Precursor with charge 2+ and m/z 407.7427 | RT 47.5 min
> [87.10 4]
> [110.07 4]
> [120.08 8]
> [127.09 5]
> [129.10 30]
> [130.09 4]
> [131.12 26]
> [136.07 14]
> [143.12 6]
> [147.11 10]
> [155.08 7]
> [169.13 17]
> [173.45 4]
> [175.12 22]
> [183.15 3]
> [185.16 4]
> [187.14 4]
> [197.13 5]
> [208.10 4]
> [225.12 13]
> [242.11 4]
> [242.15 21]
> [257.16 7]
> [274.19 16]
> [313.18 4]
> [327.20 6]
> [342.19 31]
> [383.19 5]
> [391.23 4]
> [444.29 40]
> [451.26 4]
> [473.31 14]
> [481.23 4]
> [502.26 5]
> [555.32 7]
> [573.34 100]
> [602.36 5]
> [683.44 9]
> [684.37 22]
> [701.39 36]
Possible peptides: {"IQEGIVR": "99%"}
PTMs: none; Elemental formula: C35H63N11O11; Intensity explained: 59%; Bond coverage: 5 of 6; Precursor neutral mass: 813.471 Da; Order not fixed by the main ion series: G4-I5
What each peak is:
- y5, 573.34
- y4, 444.29
- y6, 701.39
- y6-H2O++, 342.19
- y6-NH3, 684.37
- y1, 175.12
- b2, 242.15
- y2, 274.19
- b2-NH3, 225.12
- y5-H2O, 555.32
- y2-NH3, 257.16

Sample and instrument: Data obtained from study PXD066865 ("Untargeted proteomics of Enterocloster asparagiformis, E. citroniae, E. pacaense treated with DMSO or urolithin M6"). Sample details: material: cell lysate; treatment: vehicle (DMSO); time: 4 h. Proteins were cut into peptides with trypsin. The instrument was Orbitrap Fusion.